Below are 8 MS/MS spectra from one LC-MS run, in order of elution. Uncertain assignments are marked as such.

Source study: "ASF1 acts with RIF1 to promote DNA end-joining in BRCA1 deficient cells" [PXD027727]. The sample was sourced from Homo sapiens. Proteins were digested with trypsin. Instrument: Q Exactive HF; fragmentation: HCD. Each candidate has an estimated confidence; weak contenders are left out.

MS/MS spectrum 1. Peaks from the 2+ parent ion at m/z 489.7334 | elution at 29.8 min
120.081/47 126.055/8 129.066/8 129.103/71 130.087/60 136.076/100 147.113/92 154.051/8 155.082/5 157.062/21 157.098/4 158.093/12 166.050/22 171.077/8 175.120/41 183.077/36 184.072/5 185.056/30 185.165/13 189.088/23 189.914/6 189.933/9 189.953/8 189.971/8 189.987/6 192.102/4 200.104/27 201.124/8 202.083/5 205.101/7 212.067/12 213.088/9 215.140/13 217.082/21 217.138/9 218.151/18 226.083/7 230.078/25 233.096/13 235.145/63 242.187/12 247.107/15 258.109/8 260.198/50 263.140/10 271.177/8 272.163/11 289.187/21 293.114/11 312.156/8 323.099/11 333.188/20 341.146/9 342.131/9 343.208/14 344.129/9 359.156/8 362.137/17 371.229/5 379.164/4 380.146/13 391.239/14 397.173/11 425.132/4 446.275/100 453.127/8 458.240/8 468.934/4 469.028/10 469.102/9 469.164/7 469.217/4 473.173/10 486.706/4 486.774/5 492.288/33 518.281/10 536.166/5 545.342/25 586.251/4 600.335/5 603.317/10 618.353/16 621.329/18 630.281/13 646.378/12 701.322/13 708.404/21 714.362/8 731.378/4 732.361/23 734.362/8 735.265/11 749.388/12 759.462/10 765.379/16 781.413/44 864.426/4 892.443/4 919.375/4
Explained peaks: 147.113: y_1, 260.198: y_2, 391.239: y_3, 492.288: y_4, 621.329: y_5, 749.388: y_6, 230.078: b_2, 129.103: y_1-H2O, 130.087: y_1-NH3, 242.187: y_2-H2O, 603.317: y_5-H2O, 731.378: y_6-H2O, 732.361: y_6-NH3, 212.067: b_2-H2O, 202.083: a_2, 341.146: int. QET-H2O, 344.129: int. ETM-H2O, 359.156: int. QET, 362.137: int. ETM
Best hit: NN(deam)QETMIK (prob. 0.75) / N(deam)NQETMIK (prob. 0.20)
Protein: Telomere-associated protein RIF1 (RIF1, Q5UIP0) | Neutral mass: 977.452 Da

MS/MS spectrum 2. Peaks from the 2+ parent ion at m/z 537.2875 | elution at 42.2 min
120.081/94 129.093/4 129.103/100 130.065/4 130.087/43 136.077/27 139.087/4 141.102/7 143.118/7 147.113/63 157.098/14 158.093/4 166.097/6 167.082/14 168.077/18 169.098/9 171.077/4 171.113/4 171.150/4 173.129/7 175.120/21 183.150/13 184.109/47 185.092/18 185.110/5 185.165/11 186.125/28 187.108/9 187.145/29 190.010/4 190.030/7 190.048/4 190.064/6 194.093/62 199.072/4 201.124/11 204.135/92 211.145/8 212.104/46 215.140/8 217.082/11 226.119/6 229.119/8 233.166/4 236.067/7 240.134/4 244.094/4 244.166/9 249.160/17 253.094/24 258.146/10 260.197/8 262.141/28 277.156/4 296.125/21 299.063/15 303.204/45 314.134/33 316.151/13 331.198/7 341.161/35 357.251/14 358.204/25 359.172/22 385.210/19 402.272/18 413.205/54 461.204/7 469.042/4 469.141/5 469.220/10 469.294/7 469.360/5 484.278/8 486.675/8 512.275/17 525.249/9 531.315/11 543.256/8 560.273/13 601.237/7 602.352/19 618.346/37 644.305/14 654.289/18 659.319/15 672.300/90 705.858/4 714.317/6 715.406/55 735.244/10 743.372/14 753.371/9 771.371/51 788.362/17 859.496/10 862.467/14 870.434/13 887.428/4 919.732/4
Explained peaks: 147.113: y_1, 204.135: y_2, 303.204: y_3, 402.272: y_4, 531.315: y_5, 618.346: y_6, 715.406: y_7, 358.204: y_7^2+, 862.467: y_8, 212.104: b_2, 359.172: b_3, 543.256: b_5, 672.300: b_6, 771.371: b_7, 870.434: b_8, 129.103: y_1-H2O, 130.087: y_1-NH3, 186.125: y_2-H2O, 187.108: y_2-NH3, 194.093: b_2-H2O, 341.161: b_3-H2O, 525.249: b_5-H2O, 654.289: b_6-H2O, 184.109: a_2, 644.305: a_6, 743.372: a_7, 157.098: int. VG, 167.082: int. PS-H2O, 185.092: int. PS, 199.072: int. SE-H2O, 201.124: int. EV-CO, 217.082: int. SE, 229.119: int. EV, 296.125: int. PSE-H2O, 314.134: int. PSE, 316.151: int. SEV, 385.210: int. EVVG, 413.205: int. PSEV, 461.204: int. FPSE, 512.275: int. PSEVV, 120.081: imm(F), 185.110: a_2 isotope
Best hit: QT(-h2o)FPSEVVGK (prob. 0.90)
Molecular formula: C49H76N12O15 | Explained intensity: 71% | Cleavages seen: 8 of 9 | Protein: Telomere-associated protein RIF1 (RIF1, Q5UIP0) | Neutral mass: 1072.560 Da

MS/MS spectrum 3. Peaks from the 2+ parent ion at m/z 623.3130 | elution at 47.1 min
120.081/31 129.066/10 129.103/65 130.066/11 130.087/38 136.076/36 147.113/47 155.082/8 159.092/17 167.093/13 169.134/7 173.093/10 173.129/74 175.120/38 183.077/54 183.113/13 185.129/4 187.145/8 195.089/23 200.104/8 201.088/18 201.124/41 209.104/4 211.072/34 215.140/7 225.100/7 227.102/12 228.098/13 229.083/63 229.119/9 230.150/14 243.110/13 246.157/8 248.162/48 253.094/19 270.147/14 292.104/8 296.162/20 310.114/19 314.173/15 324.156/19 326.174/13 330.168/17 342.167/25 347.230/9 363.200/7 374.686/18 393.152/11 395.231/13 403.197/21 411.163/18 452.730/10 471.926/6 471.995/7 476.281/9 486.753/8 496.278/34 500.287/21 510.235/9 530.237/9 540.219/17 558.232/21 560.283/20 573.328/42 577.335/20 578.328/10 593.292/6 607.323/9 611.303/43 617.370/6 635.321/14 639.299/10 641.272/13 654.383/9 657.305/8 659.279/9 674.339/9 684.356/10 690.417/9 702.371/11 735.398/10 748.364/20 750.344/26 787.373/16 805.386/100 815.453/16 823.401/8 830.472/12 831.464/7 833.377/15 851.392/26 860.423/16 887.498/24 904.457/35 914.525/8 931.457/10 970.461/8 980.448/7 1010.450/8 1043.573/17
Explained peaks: 147.113: y_1, 248.162: y_2, 201.088: b_2, 314.173: b_3, 129.103: y_1-H2O, 130.087: y_1-NH3, 230.150: y_2-H2O, 183.077: b_2-H2O, 296.162: b_3-H2O, 980.448: b_9-H2O, 173.093: a_2
Best hit: EALHATM(ox)DLTK (prob. 0.55) / EALH(ox)ATMDLTK (prob. 0.10)
Neutral mass: 1244.611 Da

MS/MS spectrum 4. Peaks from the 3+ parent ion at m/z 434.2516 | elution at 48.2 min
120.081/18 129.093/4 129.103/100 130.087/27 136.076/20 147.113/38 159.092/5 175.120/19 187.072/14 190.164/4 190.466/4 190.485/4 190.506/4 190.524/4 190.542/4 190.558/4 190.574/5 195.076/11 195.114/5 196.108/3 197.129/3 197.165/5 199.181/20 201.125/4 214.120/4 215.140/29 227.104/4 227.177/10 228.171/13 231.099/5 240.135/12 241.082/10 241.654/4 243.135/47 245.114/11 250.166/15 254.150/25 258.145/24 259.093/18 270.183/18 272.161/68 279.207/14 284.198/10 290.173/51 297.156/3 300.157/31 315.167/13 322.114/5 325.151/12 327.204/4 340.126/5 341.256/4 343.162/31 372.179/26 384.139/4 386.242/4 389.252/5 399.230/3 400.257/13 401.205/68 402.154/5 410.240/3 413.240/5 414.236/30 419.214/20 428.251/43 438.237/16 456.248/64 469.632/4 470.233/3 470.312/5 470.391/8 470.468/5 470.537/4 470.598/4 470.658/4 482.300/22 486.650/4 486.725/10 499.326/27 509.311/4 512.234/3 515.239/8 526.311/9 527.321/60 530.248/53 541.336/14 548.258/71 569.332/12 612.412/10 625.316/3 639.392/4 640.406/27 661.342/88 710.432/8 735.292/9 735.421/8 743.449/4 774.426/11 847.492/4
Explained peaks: 147.113: y_1, 290.173: y_2, 419.214: y_3, 548.258: y_4, 661.342: y_5, 774.426: y_6, 228.171: b_2, 414.236: b_4, 527.321: b_5, 640.406: b_6, 129.103: y_1-H2O, 130.087: y_1-NH3, 272.161: y_2-H2O, 401.205: y_3-H2O, 530.248: y_4-H2O, 509.311: b_5-H2O, 386.242: a_4, 499.326: a_5, 612.412: a_6, 428.251: prec-H2O^3+, 187.072: int. GE, 199.181: int. IL-CO, 215.140: int. EI-CO, 227.177: int. IL, 231.099: int. EE-CO, 241.082: int. EE-H2O, 243.135: int. EI, 259.093: int. EE, 297.156: int. KGE-H2O, 300.157: int. GEI, 315.167: int. KGE, 372.179: int. LEE, 384.139: int. EEE(me)-H2O, 402.154: int. EEE(me), 413.240: int. GEIL, 515.239: int. LEEE(me)
Best hit: VKGEILLEEE(me)K (prob. 0.85)
Molecular formula: C58H101N13O20 | Explained intensity: 64% | Cleavages seen: 8 of 10 | Protein: Telomere-associated protein RIF1 (RIF1, Q5UIP0) | Neutral mass: 1299.733 Da

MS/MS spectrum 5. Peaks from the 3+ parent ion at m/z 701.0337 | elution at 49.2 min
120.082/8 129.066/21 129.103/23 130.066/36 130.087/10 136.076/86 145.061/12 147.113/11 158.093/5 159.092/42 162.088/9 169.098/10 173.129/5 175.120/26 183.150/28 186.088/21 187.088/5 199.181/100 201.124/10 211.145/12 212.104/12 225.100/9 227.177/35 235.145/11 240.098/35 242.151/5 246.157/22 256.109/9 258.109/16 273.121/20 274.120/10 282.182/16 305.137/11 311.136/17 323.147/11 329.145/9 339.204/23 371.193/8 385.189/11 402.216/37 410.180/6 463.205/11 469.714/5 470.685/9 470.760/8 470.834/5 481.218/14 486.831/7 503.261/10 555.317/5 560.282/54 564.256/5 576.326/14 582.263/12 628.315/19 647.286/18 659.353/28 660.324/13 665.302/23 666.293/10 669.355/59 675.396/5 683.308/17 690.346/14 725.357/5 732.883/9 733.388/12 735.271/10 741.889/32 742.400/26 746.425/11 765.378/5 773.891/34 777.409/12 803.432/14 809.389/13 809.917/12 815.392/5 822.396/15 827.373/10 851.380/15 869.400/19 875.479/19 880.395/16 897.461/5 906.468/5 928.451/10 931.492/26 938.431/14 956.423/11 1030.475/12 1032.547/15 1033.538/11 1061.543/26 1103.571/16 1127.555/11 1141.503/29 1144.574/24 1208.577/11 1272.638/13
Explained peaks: 147.113: y_1, 576.326: y_4, 675.396: y_5, 746.425: y_6, 875.479: y_7, 1061.543: y_9, 1208.577: y_10, 725.357: y_12^2+, 773.891: y_13^2+, 227.177: b_2, 555.317: b_5, 129.103: y_1-H2O, 130.087: y_1-NH3, 201.124: y_2-NH3, 402.216: y_3-H2O, 1144.574: y_10-CH4SO, 1272.638: y_11-CH4SO, 741.889: y_13-CH4SO^2+, 765.378: y_13-NH3^2+, 199.181: a_2, 282.182: int. API, 311.136: int. EQA-H2O, 329.145: int. EQA, 339.204: int. PIQ, 371.193: int. IEQ, 159.092: imm(W)
Best hit: LIEQAPIQM(ox)GEEAVRW(ox)AK (prob. 0.70)
Neutral mass: 2100.079 Da

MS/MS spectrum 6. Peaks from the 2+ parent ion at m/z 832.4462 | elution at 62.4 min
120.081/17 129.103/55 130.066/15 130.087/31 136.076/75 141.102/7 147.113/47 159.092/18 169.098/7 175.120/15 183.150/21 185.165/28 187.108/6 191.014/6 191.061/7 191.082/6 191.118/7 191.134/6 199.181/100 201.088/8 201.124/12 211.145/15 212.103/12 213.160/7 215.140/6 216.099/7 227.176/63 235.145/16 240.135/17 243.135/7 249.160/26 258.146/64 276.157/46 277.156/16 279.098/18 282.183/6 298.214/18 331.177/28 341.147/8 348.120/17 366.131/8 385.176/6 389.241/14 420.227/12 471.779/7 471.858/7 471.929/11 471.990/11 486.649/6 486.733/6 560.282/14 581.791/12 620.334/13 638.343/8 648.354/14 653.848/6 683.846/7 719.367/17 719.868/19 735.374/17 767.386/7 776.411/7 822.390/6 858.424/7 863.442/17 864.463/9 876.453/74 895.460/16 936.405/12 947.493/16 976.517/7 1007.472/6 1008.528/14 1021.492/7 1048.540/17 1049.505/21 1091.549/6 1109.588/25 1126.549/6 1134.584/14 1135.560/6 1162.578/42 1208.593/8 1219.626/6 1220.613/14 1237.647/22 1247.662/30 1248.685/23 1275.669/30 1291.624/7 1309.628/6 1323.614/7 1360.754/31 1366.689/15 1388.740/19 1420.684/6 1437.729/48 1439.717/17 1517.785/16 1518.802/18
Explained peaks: 147.113: y_1, 276.157: y_2, 389.241: y_3, 767.386: y_6, 895.460: y_7, 1008.528: y_8, 1109.588: y_9, 1237.647: y_10, 1366.689: y_11, 683.846: y_11^2+, 1437.729: y_12, 719.367: y_12^2+, 227.176: b_2, 298.214: b_3, 1048.540: b_9, 1162.578: b_10, 1275.669: b_11, 1388.740: b_12, 1517.785: b_13, 129.103: y_1-H2O, 130.087: y_1-NH3, 258.146: y_2-H2O, 1219.626: y_10-H2O, 1220.613: y_10-NH3, 1420.684: y_12-NH3, 199.181: a_2, 1134.584: a_10, 1247.662: a_11, 1360.754: a_12, 201.088: int. AE, 215.140: int. TL, 243.135: int. IE, 719.868: y_12^2+ isotope
Best hit: LIAEQTLQENLIEK plus a sodium ion in place of a proton (+21.982 Da), site not determined (prob. 0.90)
Protein: Telomere-associated protein RIF1 (RIF1, Q5UIP0) | Neutral mass: 1662.878 Da

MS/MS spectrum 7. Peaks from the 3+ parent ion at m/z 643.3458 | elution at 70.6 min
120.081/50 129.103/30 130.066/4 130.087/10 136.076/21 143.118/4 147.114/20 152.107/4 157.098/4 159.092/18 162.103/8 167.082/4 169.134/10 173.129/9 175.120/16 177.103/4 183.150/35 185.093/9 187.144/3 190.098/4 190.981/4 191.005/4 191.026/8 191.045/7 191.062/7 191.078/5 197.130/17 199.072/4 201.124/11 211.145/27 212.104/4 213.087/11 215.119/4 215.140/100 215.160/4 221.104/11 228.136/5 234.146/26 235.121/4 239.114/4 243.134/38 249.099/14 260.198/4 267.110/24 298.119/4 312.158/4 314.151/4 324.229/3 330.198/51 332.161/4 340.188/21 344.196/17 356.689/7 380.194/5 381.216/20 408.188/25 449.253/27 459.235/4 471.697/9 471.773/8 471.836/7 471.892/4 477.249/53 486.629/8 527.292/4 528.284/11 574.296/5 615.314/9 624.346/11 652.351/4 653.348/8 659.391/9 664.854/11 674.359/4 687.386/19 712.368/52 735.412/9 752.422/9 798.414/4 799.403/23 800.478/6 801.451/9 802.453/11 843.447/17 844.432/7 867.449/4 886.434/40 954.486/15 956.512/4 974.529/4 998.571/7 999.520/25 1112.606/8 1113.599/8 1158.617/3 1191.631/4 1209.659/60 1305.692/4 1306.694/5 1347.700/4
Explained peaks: 147.114: y_1, 234.146: y_2, 381.216: y_3, 528.284: y_4, 615.314: y_5, 712.368: y_6, 356.689: y_6^2+, 799.403: y_7, 886.434: y_8, 999.520: y_9, 1112.606: y_10, 1209.659: y_11, 843.447: y_15^2+, 243.134: b_2, 340.188: b_3, 129.103: y_1-H2O, 130.087: y_1-NH3, 664.854: y_12-H2O^2+, 798.414: b_7-H2O, 215.140: a_2, 157.098: int. SP-CO, 167.082: int. SP-H2O, 173.129: int. IS-CO, 183.150: int. PL-CO, 185.093: int. SP, 201.124: int. IS, 211.145: int. PL, 235.121: int. HP, 239.114: int. EH-CO, 249.099: int. EH-H2O, 267.110: int. EH, 314.151: int. PSF-H2O, 324.229: int. PLI, 332.161: int. PSF, 380.194: int. LEH, 477.249: int. PLEH, 687.386: int. PLEHPL, 120.081: imm(F)
Best hit: LEPLEHPLISSPSFFSK (prob. 0.99)
Molecular formula: C91H138N20O26 | Explained intensity: 61% | Cleavages seen: 13 of 16 | Protein: Telomere-associated protein RIF1 (RIF1, Q5UIP0) | Neutral mass: 1927.016 Da

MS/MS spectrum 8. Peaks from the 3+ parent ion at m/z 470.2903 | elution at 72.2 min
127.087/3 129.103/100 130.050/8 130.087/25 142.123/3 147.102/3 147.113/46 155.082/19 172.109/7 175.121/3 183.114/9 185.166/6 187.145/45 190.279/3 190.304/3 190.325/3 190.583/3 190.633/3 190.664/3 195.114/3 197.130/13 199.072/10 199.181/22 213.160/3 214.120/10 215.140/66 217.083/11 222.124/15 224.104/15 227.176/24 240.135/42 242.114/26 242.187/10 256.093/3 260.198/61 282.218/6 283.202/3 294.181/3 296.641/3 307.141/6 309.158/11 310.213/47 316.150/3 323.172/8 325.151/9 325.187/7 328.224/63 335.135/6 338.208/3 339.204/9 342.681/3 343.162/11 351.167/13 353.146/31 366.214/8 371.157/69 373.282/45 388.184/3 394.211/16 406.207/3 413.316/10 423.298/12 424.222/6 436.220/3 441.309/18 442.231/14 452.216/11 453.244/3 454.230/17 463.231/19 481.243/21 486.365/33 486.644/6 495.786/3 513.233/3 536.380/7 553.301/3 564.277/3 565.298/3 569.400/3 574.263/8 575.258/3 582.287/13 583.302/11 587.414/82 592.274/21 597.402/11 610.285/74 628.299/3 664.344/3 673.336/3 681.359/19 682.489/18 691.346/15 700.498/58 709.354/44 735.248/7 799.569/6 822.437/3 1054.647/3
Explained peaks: 147.113: y_1, 260.198: y_2, 373.282: y_3, 187.145: y_3^2+, 486.365: y_4, 587.414: y_5, 700.498: y_6, 799.569: y_7, 240.135: b_2, 394.211: b_4, 481.243: b_5, 610.285: b_6, 709.354: b_7, 822.437: b_8, 129.103: y_1-H2O, 130.087: y_1-NH3, 242.187: y_2-H2O, 569.400: y_5-H2O, 682.489: y_6-H2O, 1054.647: y_10-H2O, 222.124: b_2-H2O, 463.231: b_5-H2O, 592.274: b_6-H2O, 296.641: b_6-H2O^2+, 691.346: b_7-H2O, 453.244: b_9-H2O^2+, 366.214: a_4, 582.287: a_6, 681.359: a_7, 127.087: int. PG-CO, 155.082: int. PG, 185.166: int. VL-CO, 197.130: int. LT-H2O, 199.072: int. SE-H2O, 199.181: int. LL-CO, 213.160: int. VL, 215.140: int. LT, 217.083: int. SE, 224.104: int. PGS-H2O, 227.176: int. LL, 242.114: int. PGS, 310.213: int. LTL-H2O, 316.150: int. SEV, 328.224: int. LTL, 371.157: int. PGSE, 441.309: int. LTLL
Best hit: E(-h2o)KPGSEVLTLLLK (prob. 0.50) / EKPGS(-h2o)EVLTLLLK (prob. 0.40)
Protein: Telomere-associated protein RIF1 (RIF1, Q5UIP0) | Neutral mass: 1407.849 Da